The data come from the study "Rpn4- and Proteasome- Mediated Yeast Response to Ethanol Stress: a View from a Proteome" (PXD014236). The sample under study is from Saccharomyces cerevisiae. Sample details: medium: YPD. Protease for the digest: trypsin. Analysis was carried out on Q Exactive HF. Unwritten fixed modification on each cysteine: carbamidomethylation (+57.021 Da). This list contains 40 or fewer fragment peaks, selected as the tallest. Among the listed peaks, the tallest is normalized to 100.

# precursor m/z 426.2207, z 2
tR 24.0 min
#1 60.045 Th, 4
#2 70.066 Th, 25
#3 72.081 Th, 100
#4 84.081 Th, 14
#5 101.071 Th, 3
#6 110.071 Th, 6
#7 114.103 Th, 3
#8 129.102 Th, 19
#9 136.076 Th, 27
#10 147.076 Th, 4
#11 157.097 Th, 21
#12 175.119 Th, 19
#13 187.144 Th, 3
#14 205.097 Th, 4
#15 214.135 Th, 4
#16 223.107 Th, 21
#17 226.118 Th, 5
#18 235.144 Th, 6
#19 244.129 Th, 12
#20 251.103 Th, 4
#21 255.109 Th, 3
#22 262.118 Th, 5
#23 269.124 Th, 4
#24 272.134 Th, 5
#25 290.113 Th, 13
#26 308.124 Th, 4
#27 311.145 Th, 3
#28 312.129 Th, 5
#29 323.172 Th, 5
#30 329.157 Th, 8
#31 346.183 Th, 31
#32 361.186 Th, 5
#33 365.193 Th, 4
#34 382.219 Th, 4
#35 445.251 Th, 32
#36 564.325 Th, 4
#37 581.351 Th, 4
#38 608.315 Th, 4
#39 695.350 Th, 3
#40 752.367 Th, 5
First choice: VGSYVGNR - 99%
PTMs: none
Molecular formula: C36H58N12O12
Intensity explained: 74%
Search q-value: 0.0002
Observed mass: 850.427 Da
Specificity: one end was not made by the enzyme
Order not fixed by the main ion series: G6-N7
Interpreted peaks: 175.119 is y1, 346.183 is y3, 445.251 is y4, 608.315 is y5, 695.350 is y6, 752.367 is y7, 157.097 is b2, 244.129 is b3, 272.134 is y2-NH3, 329.157 is y3-NH3, 226.118 is b3-H2O, 129.102 is a2, 223.107 is SY-CO internal, 251.103 is SY internal, 290.113 is GSY-H2O internal, 308.124 is GSY internal, 60.045 is S immonium, 72.081 is V immonium, 136.076 is Y immonium